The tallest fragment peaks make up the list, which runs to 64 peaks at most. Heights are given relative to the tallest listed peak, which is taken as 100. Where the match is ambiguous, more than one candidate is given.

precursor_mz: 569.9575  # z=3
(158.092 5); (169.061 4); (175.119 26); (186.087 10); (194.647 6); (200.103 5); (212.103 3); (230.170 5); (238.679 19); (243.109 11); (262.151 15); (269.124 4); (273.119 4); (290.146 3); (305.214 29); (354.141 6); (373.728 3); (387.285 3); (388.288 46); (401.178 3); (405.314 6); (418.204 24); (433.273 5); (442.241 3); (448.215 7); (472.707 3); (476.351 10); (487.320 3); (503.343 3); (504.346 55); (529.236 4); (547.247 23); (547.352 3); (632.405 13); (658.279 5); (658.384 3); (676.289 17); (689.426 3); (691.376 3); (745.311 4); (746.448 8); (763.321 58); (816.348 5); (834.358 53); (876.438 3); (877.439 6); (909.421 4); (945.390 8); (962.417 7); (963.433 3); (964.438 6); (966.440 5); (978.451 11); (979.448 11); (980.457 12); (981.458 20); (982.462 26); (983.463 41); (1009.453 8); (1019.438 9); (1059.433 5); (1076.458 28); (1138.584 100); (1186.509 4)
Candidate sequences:
- (tmtpro)-KAQGGQASEEGADR (fair)
- K(tmtpro)AQGGQASEEGADR (speculative)
Localization is not certain.
Source protein: Cell growth-regulating nucleolar protein (Lyar, Q08288)
Protein positions: 246-259
Annotated peaks (top candidate):
(158.092 5) <y1-NH3>; (169.061 4) <n/a>; (175.119 26) <y1>; (186.087 10) <internal QG>; (194.647 6) <n/a>; (200.103 5) <internal AQ>; (212.103 3) <n/a>; (230.170 5) <n/a>; (238.679 19) <n/a>; (243.109 11) <internal QGG>; (262.151 15) <n/a>; (269.124 4) <n/a>; (273.119 4) <y2-NH3>; (290.146 3) <y2>; (305.214 29) <whole tag>; (354.141 6) <n/a>; (373.728 3) <b5^2+>; (387.285 3) <n/a>; (388.288 46) <n/a>; (401.178 3) <y4-NH3>; (405.314 6) <a1>; (418.204 24) <y4>; (433.273 5) <n/a>; (442.241 3) <n/a>; (448.215 7) <n/a>; (472.707 3) <y9-H2O^2+>; (476.351 10) <a2>; (487.320 3) <b2-NH3>; (503.343 3) <n/a>; (504.346 55) <b2>; (529.236 4) <y5-H2O>; (547.247 23) <y5>; (547.352 3) <n/a>; (632.405 13) <b3>; (658.279 5) <y6-H2O>; (658.384 3) <n/a>; (676.289 17) <y6>; (689.426 3) <b4>; (691.376 3) <n/a>; (745.311 4) <y7-H2O>; (746.448 8) <b5>; (763.321 58) <y7>; (816.348 5) <y8-H2O>; (834.358 53) <y8>; (876.438 3) <n/a>; (877.439 6) <n/a>; (909.421 4) <n/a>; (945.390 8) <y9-NH3>; (962.417 7) <y9>; (963.433 3) <n/a>; (964.438 6) <n/a>; (966.440 5) <n/a>; (978.451 11) <n/a>; (979.448 11) <n/a>; (980.457 12) <n/a>; (981.458 20) <n/a>; (982.462 26) <n/a>; (983.463 41) <n/a>; (1009.453 8) <n/a>; (1019.438 9) <y10>; (1059.433 5) <y11-NH3>; (1076.458 28) <y11>; (1138.584 100) <n/a>; (1186.509 4) <y12-H2O>

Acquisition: The sample was obtained from Mus musculus. Sample conditions: material: chondrocytes; extract: total protein (unenriched); fraction: 07. Enzyme: trypsin. Instrument of acquisition: Orbitrap Fusion Lumos.